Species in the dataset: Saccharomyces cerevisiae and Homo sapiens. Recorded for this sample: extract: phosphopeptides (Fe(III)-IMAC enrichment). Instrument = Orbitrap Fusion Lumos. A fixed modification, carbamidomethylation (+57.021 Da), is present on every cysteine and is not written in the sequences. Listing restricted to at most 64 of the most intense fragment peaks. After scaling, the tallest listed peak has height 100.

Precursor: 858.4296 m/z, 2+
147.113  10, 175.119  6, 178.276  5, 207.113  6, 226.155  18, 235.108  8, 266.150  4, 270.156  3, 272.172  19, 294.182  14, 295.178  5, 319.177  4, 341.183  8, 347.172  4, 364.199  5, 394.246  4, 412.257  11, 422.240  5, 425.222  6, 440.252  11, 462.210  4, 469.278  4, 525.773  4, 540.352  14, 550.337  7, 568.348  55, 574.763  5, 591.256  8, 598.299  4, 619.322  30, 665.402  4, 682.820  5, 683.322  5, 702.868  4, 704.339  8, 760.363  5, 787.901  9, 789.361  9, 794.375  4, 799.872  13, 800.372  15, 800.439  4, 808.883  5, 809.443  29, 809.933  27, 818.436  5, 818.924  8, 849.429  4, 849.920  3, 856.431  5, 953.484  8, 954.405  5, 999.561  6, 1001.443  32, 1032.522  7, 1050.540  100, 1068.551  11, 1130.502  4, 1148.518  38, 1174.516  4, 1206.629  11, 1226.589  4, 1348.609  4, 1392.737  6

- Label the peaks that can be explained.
  y1 175.12
b2 226.16
int PPA 266.15
y2 272.17
int VPP 294.18
b3-H2O 295.18
int PSVG 341.18
b4-H2O 394.25
b4 412.26
int PSVGV 440.25
b5 469.28
y10-H3PO4²⁺ 525.77
a6 540.35
b6-H2O 550.34
b6 568.35
y10²⁺ 574.76
y5 619.32
b7 665.40
precursor-H3PO4²⁺ 809.44
precursor-H3PO4²⁺ isotope 809.93
precursor-H2O²⁺ 849.43
precursor-NH3²⁺ 849.92
y8-H3PO4 856.43
y9-H3PO4 953.48
y8 954.41
b11-H3PO4 999.56
y10-H3PO4 1050.54
y10-H2O 1130.50
y10 1148.52
y12-H3PO4 1206.63
y14-H3PO4 1392.74

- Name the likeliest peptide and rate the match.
  KPSVGVPPPAS(ph)PSYPR
Reliability: high, 98%

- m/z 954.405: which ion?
  m/z 954.405 = y8; the last 8 residues (PASPSYPR), charge 1+.